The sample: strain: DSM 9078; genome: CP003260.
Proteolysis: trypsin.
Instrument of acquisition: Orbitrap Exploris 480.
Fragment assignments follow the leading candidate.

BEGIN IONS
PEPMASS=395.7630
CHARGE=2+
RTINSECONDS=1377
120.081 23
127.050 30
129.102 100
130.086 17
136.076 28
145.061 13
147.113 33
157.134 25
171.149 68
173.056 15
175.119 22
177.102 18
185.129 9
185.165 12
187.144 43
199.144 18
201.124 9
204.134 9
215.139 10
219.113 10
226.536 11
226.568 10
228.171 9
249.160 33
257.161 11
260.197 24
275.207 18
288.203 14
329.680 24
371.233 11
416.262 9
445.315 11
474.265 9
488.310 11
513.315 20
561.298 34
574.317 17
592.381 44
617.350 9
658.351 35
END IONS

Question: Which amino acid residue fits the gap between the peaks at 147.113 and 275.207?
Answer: A residue mass of 128.095, that of lysine (K), matches the observed gap of 128.094.

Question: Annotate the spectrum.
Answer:
120.081: imm F
129.102: y1-H2O
130.086: y1-NH3
147.113: y1
171.149: a2
199.144: b2
275.207: y2
445.315: y4
592.381: y5

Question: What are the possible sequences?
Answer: VVFAVKK (prob. 95%)

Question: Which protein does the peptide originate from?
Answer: 1,4-alpha-glucan branching enzyme (Ferpe_1453, H9UDC9), residues 287 to 293.

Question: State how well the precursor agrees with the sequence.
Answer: Since the calculated m/z is 395.7629, the error works out to +0.2 ppm.